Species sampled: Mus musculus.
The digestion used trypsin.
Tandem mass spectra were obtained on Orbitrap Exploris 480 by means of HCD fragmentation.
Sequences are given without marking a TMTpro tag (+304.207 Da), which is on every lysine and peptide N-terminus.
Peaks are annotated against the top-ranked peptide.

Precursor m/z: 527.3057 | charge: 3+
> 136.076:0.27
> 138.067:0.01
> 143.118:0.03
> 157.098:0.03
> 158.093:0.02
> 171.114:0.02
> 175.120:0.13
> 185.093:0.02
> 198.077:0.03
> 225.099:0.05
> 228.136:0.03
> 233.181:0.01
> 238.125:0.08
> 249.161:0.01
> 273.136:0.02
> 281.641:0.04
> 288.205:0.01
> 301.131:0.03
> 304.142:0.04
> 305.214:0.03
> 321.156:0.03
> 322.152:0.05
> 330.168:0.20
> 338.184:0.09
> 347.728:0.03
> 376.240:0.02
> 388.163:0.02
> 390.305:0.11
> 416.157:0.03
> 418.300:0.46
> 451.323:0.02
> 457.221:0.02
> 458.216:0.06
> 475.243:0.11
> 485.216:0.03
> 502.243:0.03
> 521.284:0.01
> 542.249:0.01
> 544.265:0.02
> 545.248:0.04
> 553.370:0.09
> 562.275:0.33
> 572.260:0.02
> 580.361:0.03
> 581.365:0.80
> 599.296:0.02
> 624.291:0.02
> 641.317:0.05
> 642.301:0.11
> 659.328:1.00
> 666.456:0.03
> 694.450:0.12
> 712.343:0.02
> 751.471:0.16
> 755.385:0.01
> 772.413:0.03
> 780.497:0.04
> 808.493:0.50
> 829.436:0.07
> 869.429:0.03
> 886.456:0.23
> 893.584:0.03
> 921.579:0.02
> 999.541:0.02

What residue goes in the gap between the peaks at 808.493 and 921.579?
A difference of 113.086 is observed; it matches leucine or isoleucine (L/I), residue mass 113.084.

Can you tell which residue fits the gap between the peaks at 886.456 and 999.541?
The observed gap, 113.085, agrees with the residue mass of leucine or isoleucine (L/I), 113.084.

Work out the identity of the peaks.
175.120 y1 +R
338.184 y2 +Y
475.243 y3 +H
238.125 y3++
562.275 y4 +S
281.641 y4++
659.328 y5 +P
330.168 y5++
772.413 y6 +L
829.436 y7 +G
886.456 y8 +G
999.541 y9 +L
418.300 b1 +L
581.365 b2 +Y
694.450 b3 +L
751.471 b4 +G
808.493 b5 +G
921.579 b6 +L
158.093 y1-NH3
321.156 y2-NH3
458.216 y3-NH3
544.265 y4-H2O
545.248 y4-NH3
641.317 y5-H2O
642.301 y5-NH3
755.385 y6-NH3
869.429 y8-NH3
390.305 a1
553.370 a2
666.456 a3
780.497 a5
893.584 a6
143.118 internal-LG-CO
157.098 internal-PS-CO
171.114 internal-LG
185.093 internal-PS
225.099 internal-SH
228.136 internal-LGG
273.136 internal-HY-CO
301.131 internal-HY
304.142 internal-PSH-H2O
322.152 internal-PSH
388.163 internal-SHY
485.216 internal-PSHY
136.076 imm(Y)
305.214 whole tag

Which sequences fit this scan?
#1 LYLGGLPSHYR - almost certain, 99%

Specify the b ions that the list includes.
b1, b2, b3, b4, b5 and b6.

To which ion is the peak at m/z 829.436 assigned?
The m/z 829.436 peak is y7, meaning the last 7 residues (GLPSHYR), charge 1+.